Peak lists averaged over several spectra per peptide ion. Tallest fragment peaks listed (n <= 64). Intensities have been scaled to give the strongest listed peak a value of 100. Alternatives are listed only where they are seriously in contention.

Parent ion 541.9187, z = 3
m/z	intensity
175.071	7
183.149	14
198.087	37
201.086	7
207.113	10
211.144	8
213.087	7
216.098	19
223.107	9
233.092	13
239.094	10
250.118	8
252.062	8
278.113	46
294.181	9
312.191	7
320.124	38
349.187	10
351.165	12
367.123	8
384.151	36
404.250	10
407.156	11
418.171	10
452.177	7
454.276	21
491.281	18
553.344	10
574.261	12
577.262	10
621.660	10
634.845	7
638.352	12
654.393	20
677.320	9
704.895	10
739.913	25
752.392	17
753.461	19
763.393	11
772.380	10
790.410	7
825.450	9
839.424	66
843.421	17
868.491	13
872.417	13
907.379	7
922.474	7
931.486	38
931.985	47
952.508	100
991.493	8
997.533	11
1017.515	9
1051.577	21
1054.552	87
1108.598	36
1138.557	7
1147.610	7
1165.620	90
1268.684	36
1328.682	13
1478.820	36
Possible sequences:
1) GS(ph)AYGGVLSNFSGTVK	95%
2) GSAY(ph)GGVLSNFSGTVK	5%
Modified residues: phosphorylation on S2; Molecular formula: C68H107N18O26P; Theoretical neutral mass: 1622.7342 Da; Share of listed intensity explained: 39%; Protein match: Type 1 fimbrin D-mannose specific adhesin (fimH, P08191); Protein positions: 82-97; Taxon: Escherichia coli; Order taken from the database: G1-A3, G13-K16
Peak annotations (first sequence): 198.087 [b3-H3PO4], 278.113 [int(YGG)], 404.250 [y4], 418.171 [b5-H3PO4], 491.281 [y5], 574.261 [b7-H3PO4], 638.352 [y6], 752.392 [y7], 839.424 [y8], 952.508 [y9], 1051.577 [y10], 1108.598 [y11], 1147.610 [y12-H2O], 1165.620 [y12], 1328.682 [y13]

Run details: Organism: Escherichia coli. Fragmented using HCD.